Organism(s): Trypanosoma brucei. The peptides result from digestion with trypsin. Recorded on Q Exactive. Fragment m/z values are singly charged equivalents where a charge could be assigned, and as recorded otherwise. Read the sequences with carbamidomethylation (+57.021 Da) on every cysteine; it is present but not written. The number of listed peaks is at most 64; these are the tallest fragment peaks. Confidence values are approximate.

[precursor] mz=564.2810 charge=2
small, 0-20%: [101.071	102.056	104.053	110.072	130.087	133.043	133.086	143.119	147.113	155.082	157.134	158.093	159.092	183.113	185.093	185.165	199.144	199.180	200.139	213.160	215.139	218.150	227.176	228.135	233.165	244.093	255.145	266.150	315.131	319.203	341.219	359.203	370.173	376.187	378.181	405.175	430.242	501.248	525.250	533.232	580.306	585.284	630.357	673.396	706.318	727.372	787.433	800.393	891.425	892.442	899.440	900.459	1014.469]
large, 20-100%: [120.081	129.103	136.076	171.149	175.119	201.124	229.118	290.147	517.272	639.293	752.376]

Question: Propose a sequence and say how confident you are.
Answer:
  LDFINFCAK - 0.99

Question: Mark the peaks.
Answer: y1 at 147.113, y2 at 218.150, y3 at 378.181, y4 at 525.250, y5 at 639.293, y6 at 752.376, y7 at 899.440, y8 at 1014.469, b2 at 229.118, b3 at 376.187, y1-H2O at 129.103, y1-NH3 at 130.087, y2-H2O at 200.139, a2 at 201.124, immonium F at 120.081, immonium C(cam) at 133.043

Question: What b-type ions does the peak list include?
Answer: b2 and b3.